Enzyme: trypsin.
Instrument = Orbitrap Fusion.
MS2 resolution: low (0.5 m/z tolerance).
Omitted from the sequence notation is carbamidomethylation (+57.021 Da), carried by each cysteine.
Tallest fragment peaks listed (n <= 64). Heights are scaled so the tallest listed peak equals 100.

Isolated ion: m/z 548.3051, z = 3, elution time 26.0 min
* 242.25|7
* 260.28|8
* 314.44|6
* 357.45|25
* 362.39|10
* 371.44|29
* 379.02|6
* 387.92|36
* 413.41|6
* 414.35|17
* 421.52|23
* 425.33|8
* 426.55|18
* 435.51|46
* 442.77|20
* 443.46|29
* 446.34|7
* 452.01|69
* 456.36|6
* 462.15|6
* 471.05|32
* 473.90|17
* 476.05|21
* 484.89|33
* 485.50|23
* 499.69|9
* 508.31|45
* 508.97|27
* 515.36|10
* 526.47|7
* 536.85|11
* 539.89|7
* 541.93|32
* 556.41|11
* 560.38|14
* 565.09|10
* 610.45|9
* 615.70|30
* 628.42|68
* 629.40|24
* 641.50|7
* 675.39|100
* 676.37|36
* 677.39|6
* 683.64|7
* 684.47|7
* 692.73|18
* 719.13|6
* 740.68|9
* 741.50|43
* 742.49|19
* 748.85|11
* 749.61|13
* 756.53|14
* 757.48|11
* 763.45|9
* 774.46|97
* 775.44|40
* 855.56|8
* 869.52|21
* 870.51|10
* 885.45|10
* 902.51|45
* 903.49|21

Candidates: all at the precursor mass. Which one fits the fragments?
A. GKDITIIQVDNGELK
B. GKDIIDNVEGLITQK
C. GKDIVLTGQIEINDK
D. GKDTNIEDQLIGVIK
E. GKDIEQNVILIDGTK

GKDITIIQVDNGELK, labeled A. Ion types: b and y; matched: 23 for A, 7 for B, 5 for C, 6 for D and 5 for E.

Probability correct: 0.99
What each peak is: 242.25: y2-H2O; 260.28: y2; 362.39: b7-H2O 2+; 371.44: b7 2+; 387.92: y7 2+; 414.35: b4; 435.51: b8 2+; 446.34: y4; 452.01: y8 2+; 476.05: b9-H2O 2+; 484.89: b9 2+; 508.31: y9 2+; 515.36: b5; 560.38: y5; 565.09: y10 2+; 610.45: b6-H2O; 615.70: y11 2+; 628.42: b6; 629.40: b6 13C; 675.39: y6; 676.37: y6 13C; 692.73: b13 2+; 741.50: b7; 742.49: b7 13C; 748.85: b14 2+; 774.46: y7; 775.44: y7 13C; 869.52: b8; 870.51: b8 13C; 885.45: y8-NH3; 902.51: y8; 903.49: y8 13C